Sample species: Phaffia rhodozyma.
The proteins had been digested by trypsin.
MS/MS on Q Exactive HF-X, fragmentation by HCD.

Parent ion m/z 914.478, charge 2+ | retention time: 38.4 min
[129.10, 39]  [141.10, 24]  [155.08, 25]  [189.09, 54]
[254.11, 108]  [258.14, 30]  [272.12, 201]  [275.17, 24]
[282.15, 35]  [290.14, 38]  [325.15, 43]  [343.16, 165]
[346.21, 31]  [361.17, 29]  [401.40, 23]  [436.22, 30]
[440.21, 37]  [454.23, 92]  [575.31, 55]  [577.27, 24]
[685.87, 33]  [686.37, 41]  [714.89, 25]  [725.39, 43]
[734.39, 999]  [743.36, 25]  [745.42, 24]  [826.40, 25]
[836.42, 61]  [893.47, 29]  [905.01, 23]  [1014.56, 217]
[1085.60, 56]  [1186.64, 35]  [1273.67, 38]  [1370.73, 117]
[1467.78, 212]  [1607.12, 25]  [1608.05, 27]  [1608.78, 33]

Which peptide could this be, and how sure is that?
STTAPPSTAPATGITQAQK [99%]

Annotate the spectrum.
ion	m/z
y2 +QK	275.17
y3 +A	346.21
y5 +TQ	575.31
y7 +GI	745.42
y10 +PAT	1014.56
y11 +A	1085.60
y12 +T	1186.64
y13 +S	1273.67
y14 +P	1370.73
y14^2	685.87
y15 +P	1467.78
y15^2	734.39
b2 +ST	189.09
b3 +T	290.14
b4 +A	361.17
b8	743.36
y1-H2O	129.10
y2-NH3	258.14
y15-H2O^2	725.39
b3-H2O	272.12
b4-H2O	343.16
b5-H2O	440.21
internal PPS	282.15
internal PPSTA	454.23
y14^2+i	686.37

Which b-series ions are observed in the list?
b2, b3, b4 and b8.

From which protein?
Tryptophan--tRNA ligase, cytoplasmic (A0A0F7SF81), residues 179 to 197.

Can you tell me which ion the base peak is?
The peak at m/z 734.39 belongs to y15^2, i.e. the last 15 residues (PPSTAPATGITQAQK), charge 2+.